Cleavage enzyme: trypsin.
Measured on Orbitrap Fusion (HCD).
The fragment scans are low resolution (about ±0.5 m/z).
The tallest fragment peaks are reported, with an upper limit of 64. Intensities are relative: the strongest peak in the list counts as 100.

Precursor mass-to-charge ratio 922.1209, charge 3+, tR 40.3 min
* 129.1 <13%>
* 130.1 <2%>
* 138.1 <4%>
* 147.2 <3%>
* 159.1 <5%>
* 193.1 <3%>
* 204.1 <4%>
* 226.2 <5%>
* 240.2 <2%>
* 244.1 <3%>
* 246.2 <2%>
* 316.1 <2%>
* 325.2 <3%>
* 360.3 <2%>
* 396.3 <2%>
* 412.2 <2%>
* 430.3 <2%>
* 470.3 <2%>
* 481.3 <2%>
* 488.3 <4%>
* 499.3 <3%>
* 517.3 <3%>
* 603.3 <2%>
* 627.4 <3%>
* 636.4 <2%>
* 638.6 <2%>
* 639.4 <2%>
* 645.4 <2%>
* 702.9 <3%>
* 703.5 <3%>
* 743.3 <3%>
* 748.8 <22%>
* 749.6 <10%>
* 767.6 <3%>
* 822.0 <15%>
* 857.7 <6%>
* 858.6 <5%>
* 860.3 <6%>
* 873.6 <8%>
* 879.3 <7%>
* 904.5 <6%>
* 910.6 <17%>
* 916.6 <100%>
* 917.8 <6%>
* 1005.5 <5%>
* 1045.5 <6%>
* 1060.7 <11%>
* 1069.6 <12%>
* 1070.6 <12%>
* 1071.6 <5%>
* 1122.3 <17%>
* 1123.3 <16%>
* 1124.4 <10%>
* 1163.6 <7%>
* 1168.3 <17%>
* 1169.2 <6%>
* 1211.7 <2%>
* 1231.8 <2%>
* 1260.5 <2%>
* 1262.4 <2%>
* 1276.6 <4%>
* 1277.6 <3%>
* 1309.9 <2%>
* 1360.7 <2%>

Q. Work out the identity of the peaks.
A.
- 147.2: y1+ +K
- 246.2: y2+ +V
- 488.3: y4+ +QN
- 603.3: y5+ +D
- 1163.6: y10+
- 1276.6: y11+ +L
- 702.9: y12++ +K
- 767.6: y13++ +E
- 1060.7: y18++
- 1168.3: y20++ +SQ
- 822.0: y21+++ +K
- 879.3: y23+++ +GD
- 430.3: b4+
- 517.3: b5+ +S
- 645.4: b6+ +Q
- 1045.5: b10+
- 1360.7: b12+ +WE
- 129.1: y1-H2O+
- 499.3: b5-H2O+
- 627.4: b6-H2O+
- 1277.6: y11+ isotope

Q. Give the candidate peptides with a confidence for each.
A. EGDKSQSAEIWEKLNFGNKDQNVK
Confidence in the match: 99%

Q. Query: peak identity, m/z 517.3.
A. The m/z 517.3 peak is b5+, meaning the first 5 residues (EGDKS), charge 1+.